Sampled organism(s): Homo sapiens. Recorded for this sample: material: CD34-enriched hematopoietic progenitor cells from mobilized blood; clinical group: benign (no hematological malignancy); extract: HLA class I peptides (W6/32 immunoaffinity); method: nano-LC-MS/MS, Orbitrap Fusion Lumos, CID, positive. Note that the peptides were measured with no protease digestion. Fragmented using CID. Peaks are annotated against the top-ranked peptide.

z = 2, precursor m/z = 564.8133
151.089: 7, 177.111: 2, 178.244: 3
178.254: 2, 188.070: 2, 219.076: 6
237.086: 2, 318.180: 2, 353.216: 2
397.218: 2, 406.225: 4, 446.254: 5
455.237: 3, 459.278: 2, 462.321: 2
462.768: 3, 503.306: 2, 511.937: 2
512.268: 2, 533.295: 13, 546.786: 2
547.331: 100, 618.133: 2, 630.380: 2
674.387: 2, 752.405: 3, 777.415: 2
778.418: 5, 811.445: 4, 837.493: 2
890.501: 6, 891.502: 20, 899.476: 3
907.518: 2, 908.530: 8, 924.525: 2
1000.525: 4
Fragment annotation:
318.180	y2
455.237	y3
752.405	y6
899.476	y7
1000.525	y8
674.387	b6
811.445	b7
406.225	b7^2
924.525	b8
462.768	b8^2
397.218	b7-H2O^2
Matches:
* KTFPSIHLW (strong)
Mods: none | Molecular formula: C56H81N13O12 | Theoretical neutral mass: 1127.6128 Da | Share of listed intensity explained: 14% | Backbone bonds with an ion: 6 of 8 | Taxon: Homo sapiens | Observed mass: 1127.612 Da | Residues whose order the peaks leave open: P4-I6